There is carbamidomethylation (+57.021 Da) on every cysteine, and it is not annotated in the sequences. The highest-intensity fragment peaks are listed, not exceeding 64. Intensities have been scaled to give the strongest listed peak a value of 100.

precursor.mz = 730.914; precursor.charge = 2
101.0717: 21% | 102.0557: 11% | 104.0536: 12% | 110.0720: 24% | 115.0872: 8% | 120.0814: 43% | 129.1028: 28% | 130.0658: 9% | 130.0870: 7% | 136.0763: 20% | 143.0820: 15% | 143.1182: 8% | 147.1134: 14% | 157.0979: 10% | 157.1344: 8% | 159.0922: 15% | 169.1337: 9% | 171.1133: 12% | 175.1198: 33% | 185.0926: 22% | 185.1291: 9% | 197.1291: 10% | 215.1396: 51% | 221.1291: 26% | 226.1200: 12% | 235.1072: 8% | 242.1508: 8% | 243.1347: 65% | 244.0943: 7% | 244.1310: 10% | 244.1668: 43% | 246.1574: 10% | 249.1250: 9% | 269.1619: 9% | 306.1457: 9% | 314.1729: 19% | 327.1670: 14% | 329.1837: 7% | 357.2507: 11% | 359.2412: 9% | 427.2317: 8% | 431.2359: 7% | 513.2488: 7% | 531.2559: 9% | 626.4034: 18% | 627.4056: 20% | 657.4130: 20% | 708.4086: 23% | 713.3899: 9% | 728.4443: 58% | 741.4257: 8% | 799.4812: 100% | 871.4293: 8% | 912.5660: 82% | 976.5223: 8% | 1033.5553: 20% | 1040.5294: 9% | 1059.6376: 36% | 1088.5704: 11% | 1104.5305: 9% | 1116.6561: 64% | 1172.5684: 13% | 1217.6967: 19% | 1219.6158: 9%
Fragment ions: {"a2": 115.0872, "imm. F": 120.0814, "b2": 143.0820, "int LA-CO": 157.1344, "y1": 175.1198, "int LA": 185.1291, "b3-H2O": 226.1200, "b3": 244.1310, "y2": 246.1574, "int TGF": 306.1457, "b4-H2O": 327.1670, "y3": 359.2412, "b6-H2O": 531.2559, "y6": 657.4130, "y7": 728.4443, "y8": 799.4812, "y9": 912.5660, "y10": 1059.6376, "y11": 1116.6561, "y12": 1217.6967}
Suggested sequence: AATTGFLAANALLAR
Chance of being right: 0.99
Not ruled out: -
Elemental formula: C65H109N19O19
Calculated monoisotopic mass: 1459.8147 Da
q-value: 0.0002
Source protein: 15-cis-phytoene desaturase (pds1, A0ABY3YS29)
Position in protein: 490-504
Observed mass: 1459.813 Da
Residues the ladder does not order: N10-L12

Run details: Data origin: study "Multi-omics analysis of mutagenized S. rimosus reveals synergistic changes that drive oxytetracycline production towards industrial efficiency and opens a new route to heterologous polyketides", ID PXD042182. The sample comes from Streptomyces rimosus subsp. rimosus. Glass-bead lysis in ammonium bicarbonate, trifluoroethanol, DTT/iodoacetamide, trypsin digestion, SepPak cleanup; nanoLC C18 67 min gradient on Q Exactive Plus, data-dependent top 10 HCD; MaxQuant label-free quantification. Experimental condition: material: cells. Protease: trypsin. Fragment m/z values are singly charged equivalents where a charge could be assigned, and as recorded otherwise.